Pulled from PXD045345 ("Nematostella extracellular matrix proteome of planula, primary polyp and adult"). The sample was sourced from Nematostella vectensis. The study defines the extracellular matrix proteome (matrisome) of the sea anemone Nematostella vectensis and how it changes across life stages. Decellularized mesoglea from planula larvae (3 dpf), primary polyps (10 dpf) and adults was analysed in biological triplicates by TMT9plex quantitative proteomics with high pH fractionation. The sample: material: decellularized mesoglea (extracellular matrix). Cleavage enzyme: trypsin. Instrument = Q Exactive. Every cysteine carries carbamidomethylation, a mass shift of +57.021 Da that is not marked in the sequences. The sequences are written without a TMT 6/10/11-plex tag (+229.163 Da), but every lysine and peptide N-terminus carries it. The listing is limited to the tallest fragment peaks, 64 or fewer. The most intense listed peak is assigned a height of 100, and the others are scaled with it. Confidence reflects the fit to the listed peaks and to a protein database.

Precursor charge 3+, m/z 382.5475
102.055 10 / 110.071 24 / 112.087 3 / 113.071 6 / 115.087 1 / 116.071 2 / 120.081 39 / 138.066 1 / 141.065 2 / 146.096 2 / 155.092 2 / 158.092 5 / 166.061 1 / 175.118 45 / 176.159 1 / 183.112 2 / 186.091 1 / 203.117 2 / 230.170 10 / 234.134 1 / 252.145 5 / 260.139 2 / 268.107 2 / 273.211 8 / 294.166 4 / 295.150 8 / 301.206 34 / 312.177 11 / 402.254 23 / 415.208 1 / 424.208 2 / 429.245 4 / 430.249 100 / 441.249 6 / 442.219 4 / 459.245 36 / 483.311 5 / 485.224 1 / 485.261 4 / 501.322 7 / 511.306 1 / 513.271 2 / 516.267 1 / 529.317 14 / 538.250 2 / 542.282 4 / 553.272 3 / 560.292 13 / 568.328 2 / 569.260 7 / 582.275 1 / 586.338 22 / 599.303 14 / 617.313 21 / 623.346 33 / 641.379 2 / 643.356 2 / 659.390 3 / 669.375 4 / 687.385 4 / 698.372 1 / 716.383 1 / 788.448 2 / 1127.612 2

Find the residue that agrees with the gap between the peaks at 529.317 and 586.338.
Gap of 57.021 observed, consistent with residue mass 57.021 for glycine (G).

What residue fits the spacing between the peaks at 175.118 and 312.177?
The residue mass of histidine (H) is 137.059, which matches the gap of 137.059.

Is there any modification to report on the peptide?
Negative.

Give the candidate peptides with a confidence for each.
* AEVGTFHR (very high, 99%)

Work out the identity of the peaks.
102.055 → imm(E)
110.071 → imm(H)
112.087 → imm(R-NH3)
120.081 → imm(F)
158.092 → y(1)-NH3
175.118 → y(1)
230.170 → intact tag
273.211 → a(1)
294.166 → y(2)-H2O
295.150 → y(2)-NH3
301.206 → b(1)
312.177 → y(2)
402.254 → a(2)
430.249 → b(2)
442.219 → y(3)-NH3
459.245 → y(3)
501.322 → a(3)
511.306 → b(3)-H2O
529.317 → b(3)
542.282 → y(4)-H2O
560.292 → y(4)
568.328 → b(4)-H2O
586.338 → b(4)
599.303 → y(5)-H2O
617.313 → y(5)
659.390 → a(5)
669.375 → b(5)-H2O
687.385 → b(5)
698.372 → y(6)-H2O
716.383 → y(6)